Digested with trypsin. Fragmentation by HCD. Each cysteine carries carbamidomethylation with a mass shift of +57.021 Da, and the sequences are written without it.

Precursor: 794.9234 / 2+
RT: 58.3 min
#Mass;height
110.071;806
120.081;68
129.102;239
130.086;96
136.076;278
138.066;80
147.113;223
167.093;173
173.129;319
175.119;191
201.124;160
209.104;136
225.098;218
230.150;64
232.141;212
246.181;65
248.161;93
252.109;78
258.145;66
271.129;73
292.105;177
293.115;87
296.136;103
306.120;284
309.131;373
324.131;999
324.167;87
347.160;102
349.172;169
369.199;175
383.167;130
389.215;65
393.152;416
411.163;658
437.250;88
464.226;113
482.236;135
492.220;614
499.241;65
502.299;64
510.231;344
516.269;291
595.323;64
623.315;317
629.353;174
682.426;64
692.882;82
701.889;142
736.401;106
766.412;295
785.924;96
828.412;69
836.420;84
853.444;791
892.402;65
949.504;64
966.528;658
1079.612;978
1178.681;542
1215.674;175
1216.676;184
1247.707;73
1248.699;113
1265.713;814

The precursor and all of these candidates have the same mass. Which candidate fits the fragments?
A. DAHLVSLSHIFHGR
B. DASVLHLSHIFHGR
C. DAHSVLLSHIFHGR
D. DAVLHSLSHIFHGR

It is C, DAHSVLLSHIFHGR. In terms of matched b and y ions, the counts are 13 for A, 12 for B, 17 for C and 11 for D.

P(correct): 0.99
Annotation: 175.119 (y_1), 232.141 (y_2), 369.199 (y_3), 516.269 (y_4), 629.353 (y_5), 766.412 (y_6), 853.444 (y_7), 966.528 (y_8), 1079.612 (y_9), 1178.681 (y_10), 1265.713 (y_11), 701.889 (y_12++), 324.131 (b_3), 411.163 (b_4), 510.231 (b_5), 623.315 (b_6), 736.401 (b_7), 499.241 (y_4-NH3), 836.420 (y_7-NH3), 949.504 (y_8-NH3), 1247.707 (y_11-H2O), 692.882 (y_12-H2O++), 306.120 (b_3-H2O), 393.152 (b_4-H2O), 492.220 (b_5-H2O), 296.136 (a_3), 383.167 (a_4), 482.236 (a_5), 595.323 (a_6), 785.924 (p-H2O++), 173.129 (LS-CO internal), 201.124 (LS internal), 209.104 (AH internal), 225.098 (HS internal), 324.167 (HSV internal), 437.250 (HSVL internal), 110.071 (imm H), 120.081 (imm F)